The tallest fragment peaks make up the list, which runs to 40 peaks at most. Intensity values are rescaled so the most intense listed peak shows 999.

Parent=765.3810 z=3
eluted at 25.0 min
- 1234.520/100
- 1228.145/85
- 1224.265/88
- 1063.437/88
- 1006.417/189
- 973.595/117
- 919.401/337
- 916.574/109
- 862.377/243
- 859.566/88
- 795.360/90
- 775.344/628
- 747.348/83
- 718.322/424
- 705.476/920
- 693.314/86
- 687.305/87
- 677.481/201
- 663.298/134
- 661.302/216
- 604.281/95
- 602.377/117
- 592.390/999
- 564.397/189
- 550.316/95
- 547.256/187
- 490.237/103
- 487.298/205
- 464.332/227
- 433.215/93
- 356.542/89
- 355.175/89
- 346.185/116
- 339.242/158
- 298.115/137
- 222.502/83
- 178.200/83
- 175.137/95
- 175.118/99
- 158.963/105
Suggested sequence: (+32.06)-AAEK(+32.06)QIPGGGSGGGGSGSGGGGGGSGGGR - 90%
Mods: a deuterated dimethyl label on the N-terminus and a deuterated dimethyl label on K4
Formula: C89H140[2H]8N34O37
Bond coverage: 20 of 28
Protein's organism: Mus musculus
Precursor neutral mass: 2293.121 Da
Peaks accounted for: 175.118 y1, 346.185 y4, 433.215 y5, 490.237 y6, 547.256 y7, 604.281 y8, 661.302 y9, 718.322 y10, 775.344 y11, 862.377 y12, 919.401 y13, 1006.417 y14, 1063.437 y15, 1234.520 y18, 175.137 b2, 464.332 b4, 592.390 b5, 705.476 b6, 916.574 b9, 973.595 b10, 487.298 b10(2+), 550.316 b12-H2O(2+), 564.397 a5, 677.481 a6

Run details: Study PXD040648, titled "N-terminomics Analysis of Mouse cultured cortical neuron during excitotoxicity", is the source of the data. Sample: Mus musculus. Experimental condition: strain: C57BL/6; material: primary cortical neurons (embryonic, 7 days in vitro); medium: neurobasal medium with B27; extract: N-terminal peptide enrichment (TAILS); fraction: fraction 1. Enzyme: trypsin. The measurements used LTQ Orbitrap as the mass spectrometer and HCD for fragmentation.